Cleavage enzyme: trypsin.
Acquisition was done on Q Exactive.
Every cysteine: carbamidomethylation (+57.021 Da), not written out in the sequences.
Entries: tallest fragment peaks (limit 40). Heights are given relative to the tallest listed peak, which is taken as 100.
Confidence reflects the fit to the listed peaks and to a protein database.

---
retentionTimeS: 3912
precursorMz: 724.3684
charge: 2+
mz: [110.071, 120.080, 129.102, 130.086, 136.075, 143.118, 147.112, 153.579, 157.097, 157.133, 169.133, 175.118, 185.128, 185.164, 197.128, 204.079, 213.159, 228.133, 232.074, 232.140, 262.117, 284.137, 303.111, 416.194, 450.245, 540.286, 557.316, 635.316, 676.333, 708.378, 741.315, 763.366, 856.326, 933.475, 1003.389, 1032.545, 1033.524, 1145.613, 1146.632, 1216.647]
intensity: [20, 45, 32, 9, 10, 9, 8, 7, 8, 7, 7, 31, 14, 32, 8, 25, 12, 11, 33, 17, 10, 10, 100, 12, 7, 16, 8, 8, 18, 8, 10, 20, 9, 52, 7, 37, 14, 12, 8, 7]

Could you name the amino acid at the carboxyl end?
Arginine, R.

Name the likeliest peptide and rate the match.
{"CAALVGLSPEQFR": "confident"}

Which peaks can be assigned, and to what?
175.118 [y1]; 450.245 [y3]; 676.333 [y5]; 763.366 [y6]; 933.475 [y8]; 1032.545 [y9]; 1145.613 [y10]; 1216.647 [y11]; 232.074 [b2]; 303.111 [b3]; 416.194 [b4]; 204.079 [a2]; 129.102 [internal VG-CO]; 157.097 [internal VG]; 157.133 [internal AL-CO]; 185.128 [internal AL]; 185.164 [internal LV-CO]; 213.159 [internal LV]; 120.080 [immonium F]

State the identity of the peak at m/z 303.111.
It is b3 at m/z 303.111: the first 3 residues (CAA), charge 1+.

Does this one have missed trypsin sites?
Zero missed sites.

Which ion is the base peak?
m/z 303.111, ion b3, the first 3 residues (CAA), charge 1+.